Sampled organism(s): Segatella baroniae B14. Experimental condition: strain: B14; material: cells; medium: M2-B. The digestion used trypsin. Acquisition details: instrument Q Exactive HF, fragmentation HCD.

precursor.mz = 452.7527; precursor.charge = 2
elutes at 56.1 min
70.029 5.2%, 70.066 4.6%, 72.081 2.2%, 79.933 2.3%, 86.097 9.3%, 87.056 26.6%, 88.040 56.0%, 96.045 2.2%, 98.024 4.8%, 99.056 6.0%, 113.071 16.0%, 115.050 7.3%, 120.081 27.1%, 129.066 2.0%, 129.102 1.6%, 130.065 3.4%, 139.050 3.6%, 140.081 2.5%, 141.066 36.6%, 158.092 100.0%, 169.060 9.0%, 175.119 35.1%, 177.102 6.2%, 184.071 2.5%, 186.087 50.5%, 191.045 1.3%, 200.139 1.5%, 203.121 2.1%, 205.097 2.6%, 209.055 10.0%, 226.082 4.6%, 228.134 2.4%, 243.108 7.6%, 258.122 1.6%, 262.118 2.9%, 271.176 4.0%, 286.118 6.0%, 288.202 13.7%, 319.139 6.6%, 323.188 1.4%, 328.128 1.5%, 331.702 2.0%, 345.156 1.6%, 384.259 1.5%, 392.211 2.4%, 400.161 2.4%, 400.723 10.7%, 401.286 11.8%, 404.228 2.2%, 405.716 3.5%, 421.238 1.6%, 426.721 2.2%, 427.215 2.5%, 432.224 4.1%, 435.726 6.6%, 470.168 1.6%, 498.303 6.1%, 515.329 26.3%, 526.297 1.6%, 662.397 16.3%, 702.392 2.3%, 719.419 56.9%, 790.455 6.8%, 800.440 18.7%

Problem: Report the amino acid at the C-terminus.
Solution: R (arginine).

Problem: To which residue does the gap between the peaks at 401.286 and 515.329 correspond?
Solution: That is a gap of 114.043, so it matches asparagine (N) (residue mass 114.043).

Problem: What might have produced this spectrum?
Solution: NAGFNLIR - confident, 99%

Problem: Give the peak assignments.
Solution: {"y1": 175.12, "y2": 288.20, "y3": 401.29, "y4": 515.33, "y5": 662.40, "y5++": 331.70, "y6": 719.42, "y7": 790.46, "b2": 186.09, "b3": 243.11, "y2-NH3": 271.18, "y3-NH3": 384.26, "y4-NH3": 498.30, "y5-NH3++": 323.19, "y6-NH3": 702.39, "b2-NH3": 169.06, "b3-NH3": 226.08, "a1": 87.06, "a2": 158.09, "AG internal": 129.07, "GF-CO internal": 177.10, "NL-CO internal": 200.14, "GF internal": 205.10, "NL internal": 228.13, "FN internal": 262.12, "GFN internal": 319.14, "GFNL internal": 432.22, "immonium L/I": 86.10, "immonium F": 120.08}

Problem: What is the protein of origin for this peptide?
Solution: Beta-galactosidase (PBR_1218, D8DV18), residues 362 to 369 (shared; other genes: 1).

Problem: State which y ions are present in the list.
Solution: y1, y2, y3, y4, y5, y6 and y7.